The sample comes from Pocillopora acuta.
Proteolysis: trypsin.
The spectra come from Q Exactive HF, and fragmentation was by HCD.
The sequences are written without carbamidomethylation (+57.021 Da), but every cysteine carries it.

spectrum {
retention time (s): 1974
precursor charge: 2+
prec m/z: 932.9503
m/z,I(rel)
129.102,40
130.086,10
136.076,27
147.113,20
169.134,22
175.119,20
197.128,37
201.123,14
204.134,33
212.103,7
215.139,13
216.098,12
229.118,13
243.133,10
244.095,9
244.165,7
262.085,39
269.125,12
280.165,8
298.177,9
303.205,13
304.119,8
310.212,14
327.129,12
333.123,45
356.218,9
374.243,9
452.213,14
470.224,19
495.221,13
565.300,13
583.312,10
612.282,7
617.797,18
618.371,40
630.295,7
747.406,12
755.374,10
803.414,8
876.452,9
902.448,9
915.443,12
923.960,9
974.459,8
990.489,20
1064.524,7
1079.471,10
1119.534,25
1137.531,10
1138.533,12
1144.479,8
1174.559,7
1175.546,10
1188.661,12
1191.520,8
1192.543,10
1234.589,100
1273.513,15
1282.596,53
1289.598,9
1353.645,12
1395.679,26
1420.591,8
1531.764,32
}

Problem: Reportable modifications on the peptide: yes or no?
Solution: No modifications to list.

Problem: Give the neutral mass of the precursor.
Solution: A neutral mass of 1863.886 Da follows from (m/z − 1.00728) × 2.

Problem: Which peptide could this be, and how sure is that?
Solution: GDTPVIYENEEPFAVGK [99%]

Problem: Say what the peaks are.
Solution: 129.10: y1-18, 130.09: y1-17, 136.08: immonium Y, 147.11: y1, 204.13: y2, 280.17: internal TPV-18, 298.18: internal TPV, 303.21: y3, 310.21: internal PVI, 374.24: y4, 452.21: b5-18, 470.22: b5, 565.30: b6-18, 583.31: b6, 618.37: y6, 747.41: y7, 876.45: y8, 923.96: parent-18^2, 990.49: y9, 1119.53: y10, 1282.60: y11, 1395.68: y12

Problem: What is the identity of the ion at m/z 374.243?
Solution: The ion at m/z 374.243 is y4, corresponding to the last 4 residues (AVGK), charge 1+.

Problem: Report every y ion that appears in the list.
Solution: y1, y2, y3, y4, y6, y7, y8, y9, y10, y11 and y12.

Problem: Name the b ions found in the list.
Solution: b5 and b6.